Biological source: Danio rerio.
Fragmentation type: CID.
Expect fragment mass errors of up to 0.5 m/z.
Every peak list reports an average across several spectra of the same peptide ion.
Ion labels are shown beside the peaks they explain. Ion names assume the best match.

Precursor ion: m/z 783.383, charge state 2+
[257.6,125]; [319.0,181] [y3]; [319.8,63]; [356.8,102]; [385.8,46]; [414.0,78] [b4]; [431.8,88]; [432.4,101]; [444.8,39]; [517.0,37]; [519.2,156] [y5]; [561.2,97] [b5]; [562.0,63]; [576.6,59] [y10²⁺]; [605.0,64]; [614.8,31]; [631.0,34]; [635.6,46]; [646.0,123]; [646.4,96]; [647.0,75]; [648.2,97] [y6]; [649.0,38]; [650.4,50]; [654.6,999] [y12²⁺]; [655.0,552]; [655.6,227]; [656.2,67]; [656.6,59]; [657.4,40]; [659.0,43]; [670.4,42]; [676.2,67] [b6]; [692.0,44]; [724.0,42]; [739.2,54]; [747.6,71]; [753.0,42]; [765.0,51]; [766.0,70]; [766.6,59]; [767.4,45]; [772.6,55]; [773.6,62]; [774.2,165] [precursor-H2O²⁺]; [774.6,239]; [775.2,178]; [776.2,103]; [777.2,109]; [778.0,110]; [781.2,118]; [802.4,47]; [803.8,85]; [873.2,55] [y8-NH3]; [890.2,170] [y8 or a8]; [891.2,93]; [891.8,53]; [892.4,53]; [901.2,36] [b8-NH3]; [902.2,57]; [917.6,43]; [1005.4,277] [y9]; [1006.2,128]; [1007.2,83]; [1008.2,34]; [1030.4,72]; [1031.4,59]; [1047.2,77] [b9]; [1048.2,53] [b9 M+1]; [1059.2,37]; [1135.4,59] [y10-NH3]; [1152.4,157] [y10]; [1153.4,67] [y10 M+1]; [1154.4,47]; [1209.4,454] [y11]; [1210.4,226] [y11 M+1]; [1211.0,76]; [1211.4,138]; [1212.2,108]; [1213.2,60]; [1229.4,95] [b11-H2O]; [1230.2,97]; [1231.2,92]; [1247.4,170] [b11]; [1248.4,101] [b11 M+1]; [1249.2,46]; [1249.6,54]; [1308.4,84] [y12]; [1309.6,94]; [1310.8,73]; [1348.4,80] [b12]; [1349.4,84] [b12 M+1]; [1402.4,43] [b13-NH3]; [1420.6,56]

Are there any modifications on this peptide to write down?
Negative.

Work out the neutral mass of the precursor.
Result 1564.751 Da; calc: (m/z − 1.00728) × 2.

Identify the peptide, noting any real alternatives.
AWVGFDNQESITAK
Reliability: almost certain

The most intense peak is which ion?
m/z 654.6 is y12²⁺: the last 12 residues (VGFDNQESITAK), charge 2+.

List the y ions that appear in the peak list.
y3, y5, y6, y9, y10, y11 and y12.

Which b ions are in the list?
b4, b5, b6, b9, b11 and b12.

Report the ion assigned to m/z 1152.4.
You are looking at y10 at m/z 1152.4, which corresponds to the last 10 residues (FDNQESITAK), charge 1+.